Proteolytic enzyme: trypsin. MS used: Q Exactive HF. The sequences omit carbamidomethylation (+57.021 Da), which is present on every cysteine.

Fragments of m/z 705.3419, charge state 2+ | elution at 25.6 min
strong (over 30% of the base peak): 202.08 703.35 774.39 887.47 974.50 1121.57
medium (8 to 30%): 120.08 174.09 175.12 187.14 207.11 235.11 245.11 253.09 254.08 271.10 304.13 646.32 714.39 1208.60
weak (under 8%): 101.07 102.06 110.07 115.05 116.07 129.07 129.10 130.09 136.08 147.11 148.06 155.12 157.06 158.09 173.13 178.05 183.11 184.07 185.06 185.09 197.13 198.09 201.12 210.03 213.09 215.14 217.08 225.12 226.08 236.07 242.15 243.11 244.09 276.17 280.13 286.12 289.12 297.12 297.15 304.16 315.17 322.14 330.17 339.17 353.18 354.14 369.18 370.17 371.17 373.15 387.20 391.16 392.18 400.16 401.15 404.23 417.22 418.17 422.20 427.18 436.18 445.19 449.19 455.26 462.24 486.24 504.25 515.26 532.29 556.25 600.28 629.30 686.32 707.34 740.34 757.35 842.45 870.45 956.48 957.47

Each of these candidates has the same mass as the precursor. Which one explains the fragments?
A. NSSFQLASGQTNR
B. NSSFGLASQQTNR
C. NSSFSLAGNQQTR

Choice C (NSSFSLAGNQQTR). The b and y ion matches total 7 for A, 8 for B and 15 for C.

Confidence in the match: 99%
Assignments:
| m/z | ion |
|---|---|
| 774.39 | y7 |
| 703.35 | y6 |
| 974.50 | y9 |
| 887.47 | y8 |
| 202.08 | b2 |
| 1121.57 | y10 |
| 271.10 | b3-H2O |
| 120.08 | F immonium |
| 175.12 | y1 |
| 1208.60 | y11 |
| 304.13 | internal SSF-H2O |
| 174.09 | a2 |
| 207.11 | internal SF-CO |
| 646.32 | y5 |
| 235.11 | internal SF |
| 185.06 | b2-NH3 |
| 686.32 | y6-NH3 |
| 532.29 | y4 |
| 757.35 | y7-NH3 |
| 201.12 | internal SL |
| 101.07 | Q immonium |
| 276.17 | y2 |
| 183.11 | internal SL-H2O |
| 129.07 | internal AG |
| 158.09 | y1-NH3 |
| 418.17 | b4-H2O |
| 404.23 | y3 |
| 371.17 | internal NQQ |
| 629.30 | y5-NH3 |
| 184.07 | b2-H2O |
| 173.13 | internal SL-CO |
| 957.47 | y9-NH3 |
| 243.11 | internal NQ |
| 322.14 | internal SSF |
| 242.15 | internal LAG |
| 387.20 | y3-NH3 |
| 289.12 | b3 |
| 515.26 | y4-NH3 |
| 956.48 | y9-H2O |
| 870.45 | y8-NH3 |
| 436.18 | b4 |
| 707.34 | b7 |